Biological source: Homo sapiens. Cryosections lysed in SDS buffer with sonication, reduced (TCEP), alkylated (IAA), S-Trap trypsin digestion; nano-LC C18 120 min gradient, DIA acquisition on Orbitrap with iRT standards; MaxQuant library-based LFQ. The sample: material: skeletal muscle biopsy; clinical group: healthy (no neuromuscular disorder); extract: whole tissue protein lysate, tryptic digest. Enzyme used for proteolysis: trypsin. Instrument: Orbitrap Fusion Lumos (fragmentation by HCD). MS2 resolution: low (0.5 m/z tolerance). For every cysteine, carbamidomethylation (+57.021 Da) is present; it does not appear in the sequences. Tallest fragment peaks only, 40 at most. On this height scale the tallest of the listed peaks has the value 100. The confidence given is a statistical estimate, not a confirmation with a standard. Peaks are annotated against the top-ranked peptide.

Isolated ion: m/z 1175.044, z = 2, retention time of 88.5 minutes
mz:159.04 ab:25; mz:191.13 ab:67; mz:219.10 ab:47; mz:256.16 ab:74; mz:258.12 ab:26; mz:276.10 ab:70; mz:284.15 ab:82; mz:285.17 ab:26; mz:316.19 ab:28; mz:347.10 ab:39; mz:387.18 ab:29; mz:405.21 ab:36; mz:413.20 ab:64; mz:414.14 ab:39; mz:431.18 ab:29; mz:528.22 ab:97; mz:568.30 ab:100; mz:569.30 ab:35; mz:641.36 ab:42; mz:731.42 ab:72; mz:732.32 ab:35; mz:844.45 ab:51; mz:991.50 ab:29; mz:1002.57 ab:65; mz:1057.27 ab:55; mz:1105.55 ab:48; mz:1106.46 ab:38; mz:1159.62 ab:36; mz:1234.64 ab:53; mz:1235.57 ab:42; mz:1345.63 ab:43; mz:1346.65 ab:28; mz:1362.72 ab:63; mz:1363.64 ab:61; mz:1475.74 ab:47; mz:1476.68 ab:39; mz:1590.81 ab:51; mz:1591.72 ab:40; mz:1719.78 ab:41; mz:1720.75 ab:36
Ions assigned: 159.04 Imm-W | 191.13 a2+ | 219.10 b2+ | 258.12 y2-H2O+ | 276.10 y2+ | 347.10 b3+ | 387.18 y3-H2O+ | 405.21 y3+ | 568.30 y4+ | 569.30 y4+ M+1 | 731.42 y5+ | 732.32 y5+ M+1 | 844.45 y6+ | 991.50 y7+ | 1105.55 y8+ | 1106.46 y8+ M+1 | 1234.64 y9+ | 1235.57 y9+ M+1 | 1362.72 y10+ | 1363.64 y10+ M+1 | 1475.74 y11+ | 1476.68 y11+ M+1 | 1590.81 y12+ | 1591.72 y12+ M+1 | 1719.78 y13+ | 1720.75 y13+ M+1
Candidates:
#1 AFQPWEDIQENFLYYEEK | 0.99
Modifications: none
Elemental formula: C111H149N23O34
Monoisotopic mass: 2348.0637 Da
Bond coverage: 14 of 17
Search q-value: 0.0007
Protein: C->U-editing enzyme APOBEC-2 (APOBEC2, Q9Y235)
Measured neutral mass: 2348.073 Da
Order not fixed by the main ion series: A1-F2, P4-W5, E17-K18